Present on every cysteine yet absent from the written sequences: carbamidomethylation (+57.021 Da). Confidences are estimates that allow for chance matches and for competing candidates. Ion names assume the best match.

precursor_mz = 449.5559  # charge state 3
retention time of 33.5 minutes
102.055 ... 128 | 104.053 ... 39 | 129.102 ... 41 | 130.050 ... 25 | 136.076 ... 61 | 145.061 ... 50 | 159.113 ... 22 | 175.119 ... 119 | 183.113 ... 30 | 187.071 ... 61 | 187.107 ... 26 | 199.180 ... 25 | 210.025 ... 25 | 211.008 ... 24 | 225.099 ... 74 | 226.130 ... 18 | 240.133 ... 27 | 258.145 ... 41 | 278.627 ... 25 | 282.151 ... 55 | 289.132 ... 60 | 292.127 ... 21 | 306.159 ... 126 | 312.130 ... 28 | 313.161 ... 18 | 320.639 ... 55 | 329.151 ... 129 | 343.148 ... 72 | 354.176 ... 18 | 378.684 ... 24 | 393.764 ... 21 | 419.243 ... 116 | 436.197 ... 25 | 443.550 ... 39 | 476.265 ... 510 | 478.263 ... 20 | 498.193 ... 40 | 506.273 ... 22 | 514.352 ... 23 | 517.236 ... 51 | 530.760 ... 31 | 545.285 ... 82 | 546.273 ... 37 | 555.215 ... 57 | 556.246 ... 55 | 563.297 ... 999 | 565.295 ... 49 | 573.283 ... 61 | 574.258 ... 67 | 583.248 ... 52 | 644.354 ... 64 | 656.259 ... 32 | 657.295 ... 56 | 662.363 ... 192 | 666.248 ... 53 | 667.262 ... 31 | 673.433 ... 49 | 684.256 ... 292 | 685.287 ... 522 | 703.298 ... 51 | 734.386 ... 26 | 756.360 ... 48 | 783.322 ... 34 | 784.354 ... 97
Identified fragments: no assignments
Potential peptides: none found
Observed mass: 1345.646 Da

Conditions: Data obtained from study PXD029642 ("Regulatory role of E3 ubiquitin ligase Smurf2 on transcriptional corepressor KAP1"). The sample was taken from Homo sapiens. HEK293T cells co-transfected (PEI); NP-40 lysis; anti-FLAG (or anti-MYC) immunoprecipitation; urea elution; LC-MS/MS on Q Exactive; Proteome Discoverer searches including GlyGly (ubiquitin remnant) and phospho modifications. Sample details: strain: HEK293T; material: cells; genotype: FLAG-KAP1 overexpression. Digestion was done with trypsin. Note that the data were acquired on Q Exactive with HCD fragmentation.